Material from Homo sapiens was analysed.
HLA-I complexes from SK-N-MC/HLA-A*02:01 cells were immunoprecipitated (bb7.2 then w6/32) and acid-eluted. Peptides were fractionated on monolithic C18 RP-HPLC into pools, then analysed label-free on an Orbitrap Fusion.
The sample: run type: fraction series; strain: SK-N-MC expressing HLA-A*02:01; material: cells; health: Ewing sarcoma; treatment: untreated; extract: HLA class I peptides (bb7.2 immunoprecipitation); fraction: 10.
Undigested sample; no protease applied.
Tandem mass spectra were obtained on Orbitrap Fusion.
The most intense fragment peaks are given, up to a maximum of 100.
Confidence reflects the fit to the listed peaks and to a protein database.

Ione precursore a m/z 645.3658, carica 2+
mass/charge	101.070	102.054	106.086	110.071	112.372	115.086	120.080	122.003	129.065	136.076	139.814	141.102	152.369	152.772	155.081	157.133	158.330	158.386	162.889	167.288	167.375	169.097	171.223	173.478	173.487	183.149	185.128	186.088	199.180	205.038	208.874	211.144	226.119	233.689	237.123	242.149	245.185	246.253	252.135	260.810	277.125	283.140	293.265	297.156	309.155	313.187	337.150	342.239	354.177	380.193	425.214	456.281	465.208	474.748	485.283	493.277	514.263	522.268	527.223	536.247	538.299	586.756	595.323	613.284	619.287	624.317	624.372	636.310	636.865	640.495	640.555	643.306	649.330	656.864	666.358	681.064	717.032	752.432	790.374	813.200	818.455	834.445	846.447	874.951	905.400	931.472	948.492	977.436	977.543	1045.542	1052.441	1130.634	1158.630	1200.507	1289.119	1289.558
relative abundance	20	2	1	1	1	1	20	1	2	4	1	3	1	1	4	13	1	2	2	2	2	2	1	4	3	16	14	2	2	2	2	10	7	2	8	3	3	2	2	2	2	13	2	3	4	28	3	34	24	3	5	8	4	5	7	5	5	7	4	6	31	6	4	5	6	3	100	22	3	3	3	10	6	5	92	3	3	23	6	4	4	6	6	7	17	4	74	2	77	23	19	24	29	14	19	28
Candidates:
  ALQPGAQPANPLL (almost certain, 99%)
Modifications: none
Formula: C58H96N16O17
Intensity explained: 69%
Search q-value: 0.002
Protein match: Ribonucleoprotein PTB-binding 1 (RAVER1, Q8IY67)
Residues: 403-415
Taxon: Homo sapiens
Residues whose order the peaks leave open: A1-L2, P4-A6, P8-A9
Fragment annotation:
101.07,Q immonium
129.07,GA internal
141.10,PA-CO internal
155.08,PG internal
157.13,a2
169.10,PA internal
183.15,PL-CO internal
185.13,b2
186.09,AN internal
211.14,PL internal
226.12,QP internal
242.15,LQ internal
245.19,y2
283.14,QPG internal
297.16,AQP internal
313.19,b3
342.24,y3
354.18,QPGA internal
380.19,PANP internal
456.28,y4
493.28,PANPL internal
522.27,PGAQPA internal
538.30,b6
624.37,y6
649.33,b7-NH3
666.36,b7
752.43,y7
834.45,b9
931.47,b10-NH3
948.49,b10
977.54,y10
1045.54,b11
1130.63,a12
1158.63,b12